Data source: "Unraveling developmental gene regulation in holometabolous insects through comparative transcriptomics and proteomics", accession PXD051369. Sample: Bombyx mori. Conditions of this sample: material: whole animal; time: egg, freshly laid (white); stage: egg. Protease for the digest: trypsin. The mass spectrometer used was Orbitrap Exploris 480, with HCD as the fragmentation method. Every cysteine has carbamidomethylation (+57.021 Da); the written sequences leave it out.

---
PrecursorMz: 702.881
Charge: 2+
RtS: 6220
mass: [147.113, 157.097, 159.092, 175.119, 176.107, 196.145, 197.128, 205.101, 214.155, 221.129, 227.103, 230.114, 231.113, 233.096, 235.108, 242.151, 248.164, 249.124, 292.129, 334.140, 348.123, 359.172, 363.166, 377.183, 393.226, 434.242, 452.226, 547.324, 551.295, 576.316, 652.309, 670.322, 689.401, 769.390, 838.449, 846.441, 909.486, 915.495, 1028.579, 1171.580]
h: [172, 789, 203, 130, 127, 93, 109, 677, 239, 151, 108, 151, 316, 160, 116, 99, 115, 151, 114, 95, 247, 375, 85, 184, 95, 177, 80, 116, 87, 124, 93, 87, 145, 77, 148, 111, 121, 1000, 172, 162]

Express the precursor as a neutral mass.
M = (m/z − 1.00728) × 2 = 1403.747 Da.

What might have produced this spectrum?
FTQLPELGSWVK
Estimated confidence: 99%

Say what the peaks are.
147.113 (y1), 159.092 (immonium W), 221.129 (a2), 231.113 (b2-H2O), 249.124 (b2), 359.172 (b3-H2O), 377.183 (b3), 576.316 (y5), 670.322 (int(PELGSW)), 689.401 (y6), 915.495 (y8), 1028.579 (y9)

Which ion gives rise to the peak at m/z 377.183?
Ion b3 is the peak at m/z 377.183: the first 3 residues (FTQ), charge 1+.

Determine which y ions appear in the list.
y1, y5, y6, y8 and y9.

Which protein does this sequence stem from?
Farnesyl pyrophosphate synthase (FPPS3_Bm, A5A7A6), residues 67 to 78; the same sequence is also encoded elsewhere (other genes: 1).

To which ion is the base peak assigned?
The peak at m/z 915.495 is the ion y8, which here means the last 8 residues (PELGSWVK), charge 1+.